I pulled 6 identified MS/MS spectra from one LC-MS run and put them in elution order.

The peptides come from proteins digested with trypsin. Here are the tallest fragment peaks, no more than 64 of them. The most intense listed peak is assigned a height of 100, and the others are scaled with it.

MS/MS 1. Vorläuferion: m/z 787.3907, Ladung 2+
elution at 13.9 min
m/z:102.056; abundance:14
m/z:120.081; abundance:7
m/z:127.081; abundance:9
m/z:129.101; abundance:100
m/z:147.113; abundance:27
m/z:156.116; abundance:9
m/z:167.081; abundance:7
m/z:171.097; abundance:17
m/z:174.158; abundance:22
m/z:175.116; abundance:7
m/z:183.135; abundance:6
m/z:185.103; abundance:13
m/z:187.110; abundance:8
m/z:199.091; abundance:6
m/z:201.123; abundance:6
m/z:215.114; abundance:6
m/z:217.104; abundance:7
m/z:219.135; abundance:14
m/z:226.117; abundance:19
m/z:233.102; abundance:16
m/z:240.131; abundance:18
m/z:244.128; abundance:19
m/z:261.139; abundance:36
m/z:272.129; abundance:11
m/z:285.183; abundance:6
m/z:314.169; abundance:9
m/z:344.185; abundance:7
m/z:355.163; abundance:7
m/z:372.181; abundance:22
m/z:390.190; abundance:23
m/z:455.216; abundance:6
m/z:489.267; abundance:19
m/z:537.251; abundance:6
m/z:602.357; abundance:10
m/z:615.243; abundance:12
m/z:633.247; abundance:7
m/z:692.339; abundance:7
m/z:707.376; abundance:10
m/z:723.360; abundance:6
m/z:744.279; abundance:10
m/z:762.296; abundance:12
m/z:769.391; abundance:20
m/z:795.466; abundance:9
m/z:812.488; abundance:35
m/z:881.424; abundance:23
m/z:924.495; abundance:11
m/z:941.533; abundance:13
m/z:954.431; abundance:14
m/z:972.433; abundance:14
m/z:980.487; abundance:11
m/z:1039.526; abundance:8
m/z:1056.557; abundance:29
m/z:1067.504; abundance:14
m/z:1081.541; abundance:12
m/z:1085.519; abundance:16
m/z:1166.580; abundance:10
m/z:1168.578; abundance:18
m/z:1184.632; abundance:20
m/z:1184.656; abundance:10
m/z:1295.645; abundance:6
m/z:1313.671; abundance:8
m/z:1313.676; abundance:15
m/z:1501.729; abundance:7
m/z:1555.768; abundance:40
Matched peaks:
- y1, 147.113
- y4, 489.267
- y5, 602.357
- y7, 812.488
- y8, 941.533
- y9, 1056.557
- y10, 1184.656
- b6, 762.296
- b8, 972.433
- b9, 1085.519
- y1-18, 129.101
- y2-17, 244.128
- y7-17, 795.466
- y8-17, 924.495
- y9-17, 1039.526
- b5-18, 615.243
- b6-18, 744.279
- b8-18, 954.431
- b9-18, 1067.504
- b10-18, 1166.580
- a1, 102.056
- internal-DEPL, 455.216
Proposed peptide: EMEKDEPLLVENK, 99%

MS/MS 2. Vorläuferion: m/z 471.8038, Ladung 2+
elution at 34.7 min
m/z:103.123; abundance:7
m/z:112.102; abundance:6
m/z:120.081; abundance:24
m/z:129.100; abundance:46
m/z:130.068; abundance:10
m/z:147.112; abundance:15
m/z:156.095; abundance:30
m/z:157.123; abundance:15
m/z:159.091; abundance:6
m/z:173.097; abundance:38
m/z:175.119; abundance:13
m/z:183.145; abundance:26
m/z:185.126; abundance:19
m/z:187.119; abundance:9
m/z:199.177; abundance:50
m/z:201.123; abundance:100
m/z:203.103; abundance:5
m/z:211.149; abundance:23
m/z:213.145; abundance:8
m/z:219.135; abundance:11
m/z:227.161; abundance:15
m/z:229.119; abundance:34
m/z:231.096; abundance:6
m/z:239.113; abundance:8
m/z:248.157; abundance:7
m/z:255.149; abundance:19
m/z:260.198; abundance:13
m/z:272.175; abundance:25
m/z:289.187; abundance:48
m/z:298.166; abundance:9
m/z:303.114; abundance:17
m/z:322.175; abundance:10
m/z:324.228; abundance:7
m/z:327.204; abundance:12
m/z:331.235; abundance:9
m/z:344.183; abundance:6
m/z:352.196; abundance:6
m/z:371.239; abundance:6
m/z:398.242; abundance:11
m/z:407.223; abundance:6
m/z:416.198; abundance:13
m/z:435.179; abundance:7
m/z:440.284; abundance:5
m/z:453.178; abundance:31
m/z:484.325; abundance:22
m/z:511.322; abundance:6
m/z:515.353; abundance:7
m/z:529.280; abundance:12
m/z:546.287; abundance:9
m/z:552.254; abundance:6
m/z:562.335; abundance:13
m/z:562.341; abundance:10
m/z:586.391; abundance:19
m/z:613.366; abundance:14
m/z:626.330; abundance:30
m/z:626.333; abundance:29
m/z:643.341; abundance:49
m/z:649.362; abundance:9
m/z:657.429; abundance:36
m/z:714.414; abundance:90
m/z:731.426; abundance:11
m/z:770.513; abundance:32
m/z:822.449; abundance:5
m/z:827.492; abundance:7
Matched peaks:
- y1, 147.112
- y2, 260.198
- y3, 331.235
- y5, 515.353
- y6, 586.391
- y7, 657.429
- y8, 770.513
- y1-18, 129.100
Proposed peptide: TALAAAIALK, 90%

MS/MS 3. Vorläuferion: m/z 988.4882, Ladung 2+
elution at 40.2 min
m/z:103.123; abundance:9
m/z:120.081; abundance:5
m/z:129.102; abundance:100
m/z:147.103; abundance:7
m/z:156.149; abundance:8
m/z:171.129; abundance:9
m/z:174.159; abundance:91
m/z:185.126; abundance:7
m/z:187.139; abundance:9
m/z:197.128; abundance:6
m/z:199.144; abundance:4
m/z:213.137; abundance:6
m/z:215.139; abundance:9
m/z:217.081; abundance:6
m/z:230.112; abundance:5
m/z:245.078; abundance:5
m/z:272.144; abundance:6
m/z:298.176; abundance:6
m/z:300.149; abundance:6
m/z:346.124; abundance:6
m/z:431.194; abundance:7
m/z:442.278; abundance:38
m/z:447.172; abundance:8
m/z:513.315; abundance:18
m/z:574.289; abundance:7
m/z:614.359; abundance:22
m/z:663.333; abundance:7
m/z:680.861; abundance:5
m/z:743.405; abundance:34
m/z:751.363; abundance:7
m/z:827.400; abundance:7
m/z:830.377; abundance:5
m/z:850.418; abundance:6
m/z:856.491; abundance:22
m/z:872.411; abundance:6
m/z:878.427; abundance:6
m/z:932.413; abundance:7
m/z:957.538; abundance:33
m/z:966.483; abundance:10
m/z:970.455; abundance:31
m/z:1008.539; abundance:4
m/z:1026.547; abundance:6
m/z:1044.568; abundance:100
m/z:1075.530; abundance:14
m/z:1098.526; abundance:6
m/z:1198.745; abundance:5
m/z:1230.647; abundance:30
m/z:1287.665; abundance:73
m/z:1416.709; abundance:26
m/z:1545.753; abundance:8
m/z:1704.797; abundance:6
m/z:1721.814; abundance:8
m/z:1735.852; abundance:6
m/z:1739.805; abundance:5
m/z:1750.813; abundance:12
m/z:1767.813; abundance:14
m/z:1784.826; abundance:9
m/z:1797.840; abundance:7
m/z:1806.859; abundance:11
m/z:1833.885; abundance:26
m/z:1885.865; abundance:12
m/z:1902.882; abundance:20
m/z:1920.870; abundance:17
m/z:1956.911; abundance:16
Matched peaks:
- y4, 442.278
- y5, 513.315
- y6, 614.359
- y7, 743.405
- y8, 856.491
- y9, 957.538
- y10, 1044.568
- y11, 1230.647
- y12, 1287.665
- y13, 1416.709
- y14, 1545.753
- b2, 215.139
- y10-18, 1026.547
- y16-18^2, 872.411
- b2-18, 197.128
- b3-18, 298.176
- internal-TD, 217.081
- internal-DE, 245.078
- internal-TDE, 346.124
- internal-TTDE, 447.172
Proposed peptide: ITTDEEGWSTLETAPAVR, 99%

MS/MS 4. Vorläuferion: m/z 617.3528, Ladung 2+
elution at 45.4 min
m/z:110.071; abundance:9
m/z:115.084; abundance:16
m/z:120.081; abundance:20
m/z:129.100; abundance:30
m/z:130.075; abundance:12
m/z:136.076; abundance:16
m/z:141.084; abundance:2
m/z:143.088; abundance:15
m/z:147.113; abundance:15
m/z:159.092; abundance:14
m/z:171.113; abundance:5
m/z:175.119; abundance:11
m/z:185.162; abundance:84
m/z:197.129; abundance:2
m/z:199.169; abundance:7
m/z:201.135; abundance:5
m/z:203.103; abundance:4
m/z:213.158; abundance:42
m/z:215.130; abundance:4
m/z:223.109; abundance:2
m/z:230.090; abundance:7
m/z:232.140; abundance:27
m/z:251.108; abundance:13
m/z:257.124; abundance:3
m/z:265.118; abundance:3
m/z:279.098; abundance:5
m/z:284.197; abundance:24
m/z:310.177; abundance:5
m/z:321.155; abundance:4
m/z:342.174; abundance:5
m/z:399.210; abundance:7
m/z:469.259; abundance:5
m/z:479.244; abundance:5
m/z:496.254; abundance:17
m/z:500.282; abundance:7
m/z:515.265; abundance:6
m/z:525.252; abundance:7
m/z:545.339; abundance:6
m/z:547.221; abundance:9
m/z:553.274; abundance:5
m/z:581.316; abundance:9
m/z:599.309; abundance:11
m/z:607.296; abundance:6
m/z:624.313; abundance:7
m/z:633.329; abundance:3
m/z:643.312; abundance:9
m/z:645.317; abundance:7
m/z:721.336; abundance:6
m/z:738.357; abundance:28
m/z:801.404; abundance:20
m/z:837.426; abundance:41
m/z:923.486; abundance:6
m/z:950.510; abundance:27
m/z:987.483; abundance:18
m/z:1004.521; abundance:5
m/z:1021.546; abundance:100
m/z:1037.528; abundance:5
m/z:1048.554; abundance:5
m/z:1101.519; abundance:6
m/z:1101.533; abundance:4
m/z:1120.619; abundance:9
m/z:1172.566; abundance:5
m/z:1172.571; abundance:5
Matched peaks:
- y1, 147.113
- y2, 310.177
- y3, 496.254
- y4, 624.313
- y5, 738.357
- y6, 837.426
- y7, 950.510
- y8, 1021.546
- y9, 1120.619
- b2, 213.158
- b3, 284.197
- y5-17, 721.336
- y8-17, 1004.521
- internal-VA, 171.113
- internal-VNQ, 342.174
- imm(Y), 136.076
- imm(W), 159.092
Proposed peptide: LVALVNQWYK, 99%

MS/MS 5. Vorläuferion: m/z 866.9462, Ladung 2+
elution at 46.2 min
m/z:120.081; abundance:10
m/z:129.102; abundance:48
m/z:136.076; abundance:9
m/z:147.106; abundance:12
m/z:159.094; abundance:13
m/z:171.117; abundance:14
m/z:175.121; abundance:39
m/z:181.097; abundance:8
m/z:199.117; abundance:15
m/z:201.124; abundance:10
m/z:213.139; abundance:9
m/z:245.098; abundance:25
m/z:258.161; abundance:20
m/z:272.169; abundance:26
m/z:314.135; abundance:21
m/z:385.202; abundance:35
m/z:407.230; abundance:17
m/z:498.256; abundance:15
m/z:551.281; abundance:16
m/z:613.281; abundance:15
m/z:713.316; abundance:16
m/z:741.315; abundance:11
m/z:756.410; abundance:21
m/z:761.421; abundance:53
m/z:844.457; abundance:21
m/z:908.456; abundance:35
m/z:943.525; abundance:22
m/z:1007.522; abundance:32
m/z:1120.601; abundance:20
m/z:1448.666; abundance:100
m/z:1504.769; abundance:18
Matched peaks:
- y3, 407.230
- y5, 551.281
- y7, 761.421
- y8, 908.456
- y9, 1007.522
- y10, 1120.601
- y14, 1504.769
- b6, 613.281
- y1-18, 129.102
- y8-64, 844.457
- y9-64, 943.525
- a2, 201.124
- internal-DPT, 314.135
- internal-PTDAL, 498.256
- imm(Y), 136.076
Proposed peptide: IDPTDALVM[Oxidation]PIGSPYK, 90%

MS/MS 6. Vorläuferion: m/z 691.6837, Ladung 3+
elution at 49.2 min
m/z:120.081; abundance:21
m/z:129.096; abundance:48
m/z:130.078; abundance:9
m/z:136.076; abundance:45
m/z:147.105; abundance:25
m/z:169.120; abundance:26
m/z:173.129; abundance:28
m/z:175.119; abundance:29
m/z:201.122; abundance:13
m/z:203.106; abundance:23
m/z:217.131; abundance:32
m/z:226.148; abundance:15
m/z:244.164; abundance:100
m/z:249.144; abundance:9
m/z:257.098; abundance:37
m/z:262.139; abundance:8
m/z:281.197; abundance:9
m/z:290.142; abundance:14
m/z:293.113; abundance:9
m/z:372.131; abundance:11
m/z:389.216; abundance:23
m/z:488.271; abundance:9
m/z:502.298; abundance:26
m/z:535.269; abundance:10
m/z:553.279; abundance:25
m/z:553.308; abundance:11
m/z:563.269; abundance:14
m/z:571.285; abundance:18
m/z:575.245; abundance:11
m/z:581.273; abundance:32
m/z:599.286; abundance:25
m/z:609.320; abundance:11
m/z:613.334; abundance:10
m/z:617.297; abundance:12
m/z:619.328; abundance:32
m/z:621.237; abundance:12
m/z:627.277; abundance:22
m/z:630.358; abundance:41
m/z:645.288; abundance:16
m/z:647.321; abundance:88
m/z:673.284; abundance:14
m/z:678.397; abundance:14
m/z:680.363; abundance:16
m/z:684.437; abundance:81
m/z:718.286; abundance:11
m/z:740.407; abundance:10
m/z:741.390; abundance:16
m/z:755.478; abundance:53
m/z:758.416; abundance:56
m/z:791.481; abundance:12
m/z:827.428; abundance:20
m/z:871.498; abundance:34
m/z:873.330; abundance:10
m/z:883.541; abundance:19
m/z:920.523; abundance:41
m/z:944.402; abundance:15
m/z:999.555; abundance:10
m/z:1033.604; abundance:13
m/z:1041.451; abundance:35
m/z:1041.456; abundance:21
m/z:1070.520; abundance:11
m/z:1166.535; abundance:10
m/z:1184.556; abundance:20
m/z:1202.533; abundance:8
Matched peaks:
- y1, 175.119
- y2, 290.142
- y3, 389.216
- y4, 502.298
- y5, 630.358
- y6, 758.416
- y7, 871.498
- y8, 999.555
- b11, 1202.533
- y5-17, 613.334
- y6-18, 740.407
- y6-17, 741.390
Proposed peptide: IMVGSNLDDEQLQQIVDR, 90%
Likely also present: KGPAPLNLEIPAYEFDGDK [z=3] - y2 262.139, b7 678.397, b8 791.481, b9 920.523, y8 944.402, b10 1033.604, y9 1041.451